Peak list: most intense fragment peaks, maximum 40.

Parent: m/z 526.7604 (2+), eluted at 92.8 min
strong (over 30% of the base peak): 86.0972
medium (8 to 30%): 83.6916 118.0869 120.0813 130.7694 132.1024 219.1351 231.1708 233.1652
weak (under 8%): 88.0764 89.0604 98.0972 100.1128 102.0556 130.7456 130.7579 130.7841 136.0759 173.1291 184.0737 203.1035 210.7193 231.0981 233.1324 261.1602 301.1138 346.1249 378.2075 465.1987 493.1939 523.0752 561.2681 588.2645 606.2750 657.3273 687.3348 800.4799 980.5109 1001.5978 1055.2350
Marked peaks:
  132.1024 y1 +L
  219.1351 y2 +S
  231.0981 b2 +TE
  346.1249 b3 +D
  493.1939 b4 +F
  606.2750 b5 +I
  588.2645 b5-H2O
  687.3348 b6-H2O
  203.1035 a2
  465.1987 a4
  233.1652 int. FI-CO
  261.1602 int. FI
  86.0972 imm(L/I)
  102.0556 imm(E)
  120.0813 imm(F)
Shortlist:
1) TEDFIVESL, probability 99%
PTMs: none; Elemental formula: C47H73N9O18; Calculated mass: 1051.5074 Da; Share of listed intensity explained: 60%; Bonds covered: 6 of 8; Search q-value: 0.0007; Source protein: Translocon-associated protein subunit alpha (SSR1, P43307); Organism: Homo sapiens; Order taken from the database: T1-E2, V6-E7

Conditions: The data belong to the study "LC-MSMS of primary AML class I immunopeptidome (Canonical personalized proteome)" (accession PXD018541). The biological material was derived from Homo sapiens. Experimental condition: material: leukemic blasts; clinical group: acute myeloid leukemia; extract: MHC class I peptides. Keep in mind that nobody digested this sample with a protease before measuring it. Spectra from Q Exactive HF.